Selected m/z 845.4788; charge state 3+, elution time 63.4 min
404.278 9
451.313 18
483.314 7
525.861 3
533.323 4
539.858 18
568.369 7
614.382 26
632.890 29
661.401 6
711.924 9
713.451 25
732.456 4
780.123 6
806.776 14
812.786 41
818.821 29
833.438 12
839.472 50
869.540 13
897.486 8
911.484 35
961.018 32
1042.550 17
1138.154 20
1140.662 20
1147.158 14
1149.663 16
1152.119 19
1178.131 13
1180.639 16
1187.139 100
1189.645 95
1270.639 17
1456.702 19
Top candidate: (tmtpro)-VEK(tmtpro)IGEGTY(ph)GVVYK(tmtpro) (prob. 0.99)
Elemental formula: C95[13C]21H188N19[15N]6O34P; Share of listed intensity explained: 44%; Residues whose order the peaks leave open: G10-V11
Ions assigned: prec-H2O+++ at 839.472 | b11++ at 911.484 | b12++ at 961.018 | b6++ at 632.890 | y2+ at 614.382 | y3+ at 713.451 | y10+ at 1456.702 | b4++ at 539.858 | b13++ at 1042.550 | y8+ at 1270.639 | y5+ at 869.540 | b9++ at 833.438 | b8++ at 711.924 | b1+ at 404.278 | b3++ at 483.314 | b5++ at 568.369 | b7++ at 661.401 | b2+ at 533.323 | internal EK(tmtpro)IG at 732.456

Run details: Species of origin: Homo sapiens. Sample conditions: strain: NCI-H358; material: cells; mixed: parental and AMG510-resistant cells, untreated or AMG510-treated, 3 replicates each. Enzyme: trypsin. Measurements were performed with Q Exactive as the instrument.